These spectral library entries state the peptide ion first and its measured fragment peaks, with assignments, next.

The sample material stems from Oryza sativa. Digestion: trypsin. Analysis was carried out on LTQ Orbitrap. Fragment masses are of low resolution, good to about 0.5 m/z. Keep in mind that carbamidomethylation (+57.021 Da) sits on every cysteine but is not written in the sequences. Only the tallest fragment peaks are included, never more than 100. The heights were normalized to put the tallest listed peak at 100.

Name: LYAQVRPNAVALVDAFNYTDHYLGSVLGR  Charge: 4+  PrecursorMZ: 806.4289
232.3: 3.9 = y2
345.2: 9.0 = y3
507.2: 3.7
510.8: 3.5
529.1: 2.6
531.3: 4.0 = y5
542.9: 7.4
557.0: 11.8 = b10(2+)
588.5: 37.8 = y6
592.2: 23.4 = b11(2+)
593.0: 3.6
609.4: 3.9
616.7: 2.6
640.3: 4.6
643.2: 2.6
648.8: 25.2 = b12(2+)
685.9: 3.4
693.4: 2.9
698.3: 16.7 = b13(2+)
699.8: 2.7
701.4: 5.4 = y7
724.4: 2.7
730.6: 3.9
736.7: 3.5
741.3: 5.3
745.8: 3.7
746.9: 6.0
747.9: 6.9
748.5: 3.8
749.6: 7.6
755.8: 17.5 = b14(2+)
767.8: 3.5
770.0: 2.8
771.2: 8.7
779.3: 8.3
781.7: 3.1
782.5: 2.5
784.3: 2.8
785.5: 6.1
786.8: 4.3
788.0: 23.2
789.0: 7.8
791.3: 25.8 = b15(2+)
794.0: 4.6
794.8: 3.5
821.4: 3.9 = y14(2+)
831.6: 5.8
832.3: 9.8
841.2: 7.3
848.4: 5.2
856.8: 20.6 = y15(2+) or b16-NH3(2+)
858.0: 2.5
860.6: 3.8
864.3: 2.8
865.1: 6.0 = b16(2+)
872.1: 3.4
877.6: 3.3
879.0: 51.4
880.1: 4.7
882.9: 3.4
883.6: 16.1 = y24(3+)
897.8: 3.7
905.6: 5.3
907.5: 2.5
914.6: 76.9 = y16(2+)
915.6: 4.6
916.4: 8.2
921.2: 6.9
927.3: 4.2
941.8: 2.6
949.0: 4.1
954.1: 39.7
954.9: 7.8
955.8: 6.1
958.3: 2.6
959.2: 10.7 = y26(3+)
960.0: 21.8
964.0: 57.7 = y17(2+)
964.8: 4.7
977.3: 8.6
982.9: 100.0 = y27(3+)
984.0: 4.4
997.7: 41.8
1003.4: 6.7
1017.1: 3.9
1020.4: 23.4 = y18(2+)
1021.0: 2.8
1037.3: 4.6
1047.1: 4.7
1051.0: 3.9
1054.1: 2.5 = b19(2+)
1055.9: 28.4 = y19(2+)
1056.7: 7.5
1112.8: 6.2
1180.2: 10.5 = b21(2+)
1183.4: 3.8
1261.4: 26.8 = b22(2+)
1262.2: 7.4
1296.5: 4.1
1381.3: 2.5
Posterior probability: 99%

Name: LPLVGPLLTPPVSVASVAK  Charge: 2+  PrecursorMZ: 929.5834
417.2: 5.0
423.2: 10.0 = b4
424.5: 4.4
451.3: 4.4
452.5: 9.6
453.2: 6.7
459.1: 5.9
480.2: 14.5 = b5
563.2: 6.5
570.4: 4.6
577.5: 4.9
593.3: 8.5
600.3: 5.6
662.4: 6.3 = a7
672.1: 4.5
690.3: 33.5 = b7
691.4: 6.6 = b7 isotope
714.3: 5.8
719.4: 4.7
737.1: 9.0
755.2: 10.8
759.4: 12.6
762.6: 6.7
768.3: 5.9
771.2: 4.7
775.5: 8.9 = a8
798.5: 6.2
802.7: 8.3
803.5: 29.3 = b8
804.5: 17.8 = b8 isotope
806.9: 5.3
814.1: 6.4
824.5: 9.5 = y17(2+)
860.3: 16.2
873.6: 19.5
874.2: 10.4
875.6: 7.4
877.3: 11.0
886.3: 16.6
887.4: 6.0
895.3: 6.1
898.6: 10.3
904.2: 23.1 = b9
904.9: 14.7
905.6: 19.8
911.3: 7.9
912.4: 7.3
913.8: 17.1
946.7: 7.6
954.3: 100.0 = y10
955.5: 54.2
956.4: 4.8
962.0: 5.5
970.9: 5.9
971.8: 5.0
981.4: 6.8
983.0: 5.9
989.9: 13.7
990.6: 6.2
1020.7: 7.7
1029.3: 7.1
1033.1: 5.2
1035.1: 4.9
1038.1: 12.4
1038.9: 7.1
1040.9: 7.8
1044.3: 6.6
1052.0: 8.1
1055.4: 68.2 = y11
1056.4: 58.0 = y11 isotope
1057.6: 8.9
1066.2: 5.7
1070.3: 5.7
1071.0: 6.1
1082.4: 6.2
1083.3: 4.7
1086.1: 4.7
1096.9: 5.6
1098.8: 18.7 = b11
1106.3: 4.7
1118.4: 9.5
1123.6: 9.1
1129.0: 8.2
1150.3: 5.9
1152.7: 5.0
1168.7: 25.7 = y12
1169.6: 11.8 = y12 isotope
1177.8: 6.3
1197.6: 5.2 = b12
1300.4: 5.6
1370.0: 4.8
1378.5: 71.1 = y14
1379.7: 56.0 = y14 isotope
1380.5: 8.7
1418.7: 8.2 = y15-NH3
1435.6: 53.7 = y15
1436.7: 56.3 = b15-H2O
1534.8: 5.8 = y16
1622.6: 5.7
1641.5: 10.4
Posterior probability: 99%

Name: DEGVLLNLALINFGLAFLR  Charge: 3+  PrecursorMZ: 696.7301
227.2: 12.7 = b2-H2O
245.0: 24.2 = b2
288.5: 10.2
302.8: 7.8
373.9: 6.0
400.8: 13.2
401.5: 6.2
404.3: 6.3
435.4: 53.1 = y3
436.9: 14.9
455.4: 13.3
469.5: 11.4 = y8(2+)
480.2: 7.5
489.4: 6.0 = y4-NH3
503.4: 7.6
506.4: 41.6 = y4
514.5: 9.2
519.9: 7.1 = b10(2+)
521.4: 8.6
524.7: 6.4
537.4: 25.1
540.0: 6.2
555.2: 77.2
567.9: 8.0
570.5: 6.8
571.6: 10.8
575.9: 6.3
582.4: 14.6 = y10(2+)
583.1: 9.6
596.1: 8.5
598.1: 23.5
607.1: 5.7
609.0: 12.7
613.1: 8.1
615.9: 10.4
617.1: 13.6
618.1: 6.6
619.3: 12.9 = y5
624.2: 6.3
627.1: 8.4
636.4: 8.0
637.3: 6.6
651.5: 8.1
652.5: 11.6
654.5: 18.4
660.2: 43.1
668.4: 11.5
669.3: 10.4
676.4: 51.4 = y6
678.1: 100.0
679.1: 42.8
680.2: 22.1
682.3: 9.1
683.9: 10.3
685.0: 15.7
725.8: 6.2
731.3: 6.2 = y13(2+)
734.3: 8.7
735.3: 21.8 = b14(2+)
770.8: 6.7
783.1: 11.3 = b15-H2O(2+)
791.9: 11.9 = b15(2+)
815.6: 7.6
818.4: 9.7 = b16-H2O(2+)
823.5: 24.3 = y7
826.0: 7.0
827.3: 66.6 = b16(2+)
837.4: 7.9 = b8-NH3
844.3: 28.6
845.1: 9.7
849.2: 6.0
854.3: 5.7 = b8
900.7: 30.4 = b17(2+)
908.3: 7.4
913.6: 15.9
922.6: 19.4 = y17(2+)
925.1: 13.1
925.7: 12.5
933.8: 6.1
937.3: 22.3 = y8
957.4: 39.3 = b18(2+)
1013.2: 6.6
1020.3: 6.5
1021.5: 12.5
1038.3: 31.2 = b10
1050.3: 8.4
1119.5: 6.5
1151.1: 21.1
1163.6: 6.4 = y10
1253.1: 6.5
1265.3: 6.6
1452.7: 10.3
1617.0: 5.8
Posterior probability: 99%

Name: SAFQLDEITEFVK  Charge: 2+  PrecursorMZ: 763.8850
241.1: 8.3
246.2: 5.2 = y2
252.3: 4.1
255.3: 6.4
256.3: 5.5
261.1: 6.7
266.1: 7.2
273.3: 3.9
276.4: 5.3
283.5: 5.9
284.5: 4.4
339.2: 4.4
382.5: 5.2
393.3: 22.4 = y3
434.1: 18.7 = b4
490.3: 7.2
492.6: 5.8
502.1: 5.1
504.2: 9.5 = y4-H2O
509.4: 3.6
522.4: 32.1 = y4
527.0: 5.4
528.8: 14.3
529.6: 5.6
533.1: 6.6
534.4: 6.8
547.1: 38.2 = b5
550.9: 3.6
554.2: 4.2
560.4: 6.9
576.0: 8.8
581.0: 6.5
597.2: 3.7
602.4: 19.6 = y10-H2O(2+)
605.5: 9.0
611.6: 8.7 = y10(2+)
615.5: 3.8
623.5: 94.0 = y5
635.3: 4.9
649.2: 15.2
651.8: 7.7
662.0: 6.9
664.9: 6.8
670.4: 5.3
676.3: 16.9
677.1: 3.7
684.9: 100.0 = y11(2+)
686.0: 6.5
692.1: 7.1
701.8: 8.9
707.0: 6.2
729.4: 9.4
734.9: 6.9
736.3: 33.3 = y6
737.0: 3.7
745.3: 14.3
746.4: 24.8
747.3: 19.5
773.3: 7.1 = b7-H2O
786.3: 4.1
807.0: 7.9
812.6: 12.5
822.8: 3.6
857.3: 5.2
863.3: 8.4
865.5: 34.8 = y7
886.2: 8.0
899.0: 4.3
903.5: 6.0
904.3: 60.6 = b8
922.5: 3.7
929.1: 9.0
934.3: 4.0
969.5: 5.9
975.4: 3.7
980.5: 84.7 = y8
987.2: 12.9 = b9-H2O
991.9: 4.6
1004.8: 8.8
1005.5: 41.3 = b9
1032.2: 4.2
1060.3: 7.6
1075.6: 3.5 = y9-H2O
1093.6: 98.4 = y9
1094.3: 3.8
1098.0: 7.8
1116.3: 35.2
1117.8: 5.5
1133.6: 7.7
1134.4: 37.6 = b10
1189.6: 3.5
1204.7: 4.5
1221.5: 31.0 = y10
1222.6: 7.0 = y10 isotope
1233.5: 6.3
1281.5: 20.7 = b11
1293.6: 5.9
1362.3: 21.1
1379.8: 23.7
1380.4: 89.1 = b12
Posterior probability: 99%